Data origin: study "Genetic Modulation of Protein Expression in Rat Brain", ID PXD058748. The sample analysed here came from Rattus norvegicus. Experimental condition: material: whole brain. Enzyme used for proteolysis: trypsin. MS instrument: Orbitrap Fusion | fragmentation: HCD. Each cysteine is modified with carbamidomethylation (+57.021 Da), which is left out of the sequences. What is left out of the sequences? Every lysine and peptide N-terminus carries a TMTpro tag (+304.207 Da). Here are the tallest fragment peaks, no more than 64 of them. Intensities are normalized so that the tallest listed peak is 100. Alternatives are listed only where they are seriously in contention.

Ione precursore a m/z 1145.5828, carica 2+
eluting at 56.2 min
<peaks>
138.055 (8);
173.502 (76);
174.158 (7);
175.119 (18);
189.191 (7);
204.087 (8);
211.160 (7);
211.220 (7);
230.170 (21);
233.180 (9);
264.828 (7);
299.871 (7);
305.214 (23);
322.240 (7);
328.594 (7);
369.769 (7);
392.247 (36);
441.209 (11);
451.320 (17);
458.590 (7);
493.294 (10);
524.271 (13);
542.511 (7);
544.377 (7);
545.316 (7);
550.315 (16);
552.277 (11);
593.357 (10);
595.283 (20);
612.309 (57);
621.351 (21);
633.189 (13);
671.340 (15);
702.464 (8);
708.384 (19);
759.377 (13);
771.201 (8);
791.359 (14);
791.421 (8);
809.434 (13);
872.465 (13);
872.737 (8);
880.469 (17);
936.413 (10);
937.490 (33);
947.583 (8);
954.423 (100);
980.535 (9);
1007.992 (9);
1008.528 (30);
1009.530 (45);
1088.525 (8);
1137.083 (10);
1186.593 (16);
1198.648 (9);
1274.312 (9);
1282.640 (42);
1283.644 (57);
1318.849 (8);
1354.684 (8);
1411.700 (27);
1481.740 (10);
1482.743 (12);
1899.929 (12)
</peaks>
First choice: STGASTAGAPPSELFPGPGER [99%]
Elemental formula: C93[13C]7H157N25[15N]2O34
Monoisotopic mass: 2289.1562 Da
Mass error: -2.2 ppm
Bond coverage: 13 of 20
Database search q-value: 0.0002
Observed mass: 2289.151 Da
Order not fixed by the main ion series: P10-E13, P16-E20
Fragment matches: 1283.644 y12 iso1 | 612.309 y6 | 1282.640 y12 | 392.247 b1 | 937.490 b8 | 1008.528 b9 | 305.214 cleaved tag | 621.351 b4 | 595.283 y6-NH3 | 708.384 b5 | 175.119 y1 | 880.469 b7 | 550.315 b3 | 671.340 internal PPSELF | 872.465 y8 | 759.377 y7 | 809.434 b6 | 524.271 internal PPSEL | 1482.743 y15 iso1 | 441.209 y4-NH3 | 493.294 b2 | 593.357 a4 | 1481.740 y15 | 980.535 a9 | 791.421 b6-H2O